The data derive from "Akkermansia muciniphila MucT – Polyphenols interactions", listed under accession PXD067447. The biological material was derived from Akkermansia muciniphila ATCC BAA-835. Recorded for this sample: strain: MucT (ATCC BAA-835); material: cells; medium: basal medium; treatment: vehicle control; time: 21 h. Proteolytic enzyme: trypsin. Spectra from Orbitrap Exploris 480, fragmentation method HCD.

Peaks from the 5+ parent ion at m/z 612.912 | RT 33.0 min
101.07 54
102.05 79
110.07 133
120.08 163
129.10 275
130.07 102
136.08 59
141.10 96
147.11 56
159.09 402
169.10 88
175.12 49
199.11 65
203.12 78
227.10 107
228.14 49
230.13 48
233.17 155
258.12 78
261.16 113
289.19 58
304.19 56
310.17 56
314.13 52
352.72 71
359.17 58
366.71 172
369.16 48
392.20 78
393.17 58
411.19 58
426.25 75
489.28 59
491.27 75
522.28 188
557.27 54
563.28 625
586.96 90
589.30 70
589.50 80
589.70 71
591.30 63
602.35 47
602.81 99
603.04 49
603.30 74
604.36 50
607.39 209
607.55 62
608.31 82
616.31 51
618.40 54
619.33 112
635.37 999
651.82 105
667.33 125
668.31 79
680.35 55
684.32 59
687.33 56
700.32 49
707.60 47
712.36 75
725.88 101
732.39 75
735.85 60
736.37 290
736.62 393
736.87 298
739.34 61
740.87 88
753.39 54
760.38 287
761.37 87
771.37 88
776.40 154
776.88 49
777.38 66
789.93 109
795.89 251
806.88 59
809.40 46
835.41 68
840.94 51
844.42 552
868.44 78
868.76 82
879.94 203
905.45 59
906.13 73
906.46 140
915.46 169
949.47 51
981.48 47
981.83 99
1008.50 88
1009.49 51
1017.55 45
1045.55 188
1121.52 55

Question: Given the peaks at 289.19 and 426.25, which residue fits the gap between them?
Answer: That is a gap of 137.06, so it matches histidine (H) (residue mass 137.06).

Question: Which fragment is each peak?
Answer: 147.11 = y1 | 289.19 = y3 | 426.25 = y4 | 602.81 = y11^2 | 667.33 = y12^2 | 760.38 = y13^2 | 795.89 = y14^2 | 844.42 = y15^2 | 563.28 = y15^3 | 879.94 = y16^2 | 586.96 = y16^3 | 915.46 = y17^2 | 1008.50 = y18^2 | 809.40 = y22^3 | 522.28 = b4 | 635.37 = b5 | 366.71 = b6^2 | 1045.55 = b9 | 616.31 = b10^2 | 129.10 = y1-H2O | 835.41 = y15-H2O^2 | 906.46 = y17-H2O^2 | 1017.55 = a9 | 141.10 = internal-AP-CO | 169.10 = internal-AP | 230.13 = internal-WA-CO | 233.17 = internal-FL-CO | 258.12 = internal-WA | 261.16 = internal-FL | 314.13 = internal-PSE | 411.19 = internal-PPSE | 102.05 = immonium E | 110.07 = immonium H | 120.08 = immonium F | 159.09 = immonium W

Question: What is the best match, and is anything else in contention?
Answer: ARFFLPPSEWAAPAWELRGDEAHHAAK (prob. 0.99)

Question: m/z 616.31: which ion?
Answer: Ion b10^2 is the peak at m/z 616.31: the first 10 residues (ARFFLPPSEW), charge 2+.